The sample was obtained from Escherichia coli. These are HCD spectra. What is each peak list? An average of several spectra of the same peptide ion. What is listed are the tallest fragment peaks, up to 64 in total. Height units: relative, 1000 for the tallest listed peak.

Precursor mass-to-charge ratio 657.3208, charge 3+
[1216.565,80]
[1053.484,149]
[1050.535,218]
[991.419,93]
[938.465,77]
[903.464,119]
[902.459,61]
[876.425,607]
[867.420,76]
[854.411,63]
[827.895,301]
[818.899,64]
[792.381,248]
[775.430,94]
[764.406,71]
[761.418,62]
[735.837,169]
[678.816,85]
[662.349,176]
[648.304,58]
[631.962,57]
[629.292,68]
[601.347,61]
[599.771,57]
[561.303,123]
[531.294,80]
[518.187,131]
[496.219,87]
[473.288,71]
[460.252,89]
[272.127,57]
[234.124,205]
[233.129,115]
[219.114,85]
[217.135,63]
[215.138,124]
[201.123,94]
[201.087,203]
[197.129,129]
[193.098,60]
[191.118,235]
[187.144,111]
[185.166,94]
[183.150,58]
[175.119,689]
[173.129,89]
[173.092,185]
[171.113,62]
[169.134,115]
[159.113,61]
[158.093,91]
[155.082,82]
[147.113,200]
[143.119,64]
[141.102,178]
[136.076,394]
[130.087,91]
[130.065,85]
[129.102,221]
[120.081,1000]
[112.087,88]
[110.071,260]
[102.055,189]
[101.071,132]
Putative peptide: FAPALNVSEEEVTTGLDR with a sodium ion in place of a proton (+21.982 Da) (unlocalised)
Match confidence: confident, 99%
Other candidates: none
Assignments: imm E (102.06); imm R-NH3 (112.09); imm F (120.08); GL-CO internal (143.12); y1-NH3 (158.09); GL internal (171.11); VT-CO internal (173.13); y1 (175.12); a2 (191.12); VT internal (201.12); b2 (219.11); y4 (460.25); y5 (561.30); y6 (662.35); y12++ (678.82); y13++ (735.84); y7 (761.42); y14++ (792.38); y15-H2O++ (818.90); y15++ (827.90); y16-H2O++ (867.42); y16++ (876.43)